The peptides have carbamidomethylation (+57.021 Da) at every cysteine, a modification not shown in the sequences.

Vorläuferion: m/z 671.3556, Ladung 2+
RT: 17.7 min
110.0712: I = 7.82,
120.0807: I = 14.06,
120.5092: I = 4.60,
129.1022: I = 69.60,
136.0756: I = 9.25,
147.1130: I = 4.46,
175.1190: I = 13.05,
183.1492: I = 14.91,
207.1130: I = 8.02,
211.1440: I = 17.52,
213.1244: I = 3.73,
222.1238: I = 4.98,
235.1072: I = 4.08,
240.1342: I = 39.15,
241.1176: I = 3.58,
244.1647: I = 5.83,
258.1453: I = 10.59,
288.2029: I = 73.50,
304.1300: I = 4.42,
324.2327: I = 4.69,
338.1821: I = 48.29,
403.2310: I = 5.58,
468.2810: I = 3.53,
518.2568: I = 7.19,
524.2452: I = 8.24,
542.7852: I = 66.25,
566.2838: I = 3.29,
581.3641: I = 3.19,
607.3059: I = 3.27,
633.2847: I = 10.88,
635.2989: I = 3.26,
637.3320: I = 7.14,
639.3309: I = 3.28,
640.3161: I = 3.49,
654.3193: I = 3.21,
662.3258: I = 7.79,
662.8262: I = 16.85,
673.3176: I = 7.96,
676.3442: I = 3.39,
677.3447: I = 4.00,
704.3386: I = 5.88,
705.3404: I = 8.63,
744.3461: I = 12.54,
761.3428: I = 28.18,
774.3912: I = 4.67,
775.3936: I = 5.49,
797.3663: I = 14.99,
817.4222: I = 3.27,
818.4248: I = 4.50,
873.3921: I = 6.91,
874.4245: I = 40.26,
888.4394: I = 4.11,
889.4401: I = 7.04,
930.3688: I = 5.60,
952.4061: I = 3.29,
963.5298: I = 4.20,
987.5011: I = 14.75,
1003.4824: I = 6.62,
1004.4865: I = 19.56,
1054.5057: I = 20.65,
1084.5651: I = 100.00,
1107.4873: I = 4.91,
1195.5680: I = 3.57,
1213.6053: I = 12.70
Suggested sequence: KEPLLQDDDIR
Estimated confidence: secure, 99%
Runners-up: nothing close
Error: +2.3 ppm; Explained intensity: 56%; Cleavages seen: 10 of 10; Order taken from the database: none
Ion assignments:
  175.1190 y1 +R
  288.2029 y2 +I
  403.2310 y3 +D
  518.2568 y4 +D
  633.2847 y5 +D
  761.3428 y6 +Q
  874.4245 y7 +L
  987.5011 y8 +L
  1084.5651 y9 +P
  542.7852 y9 2+
  1213.6053 y10 +E
  607.3059 y10 2+
  258.1453 b2 +KE
  468.2810 b4 +PL
  581.3641 b5 +L
  1054.5057 b9
  240.1342 b2-H2O
  241.1176 b2-NH3
  183.1492 internal PL-CO
  211.1440 internal PL

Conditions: The sample derives from Scophthalmus maximus. Recorded for this sample: material: liver lipid droplets; time: 48 hours post-injection; treatment: PBS injection (control). The peptides result from digestion with trypsin. Spectra were acquired by HCD fragmentation; the instrument was Q Exactive HF.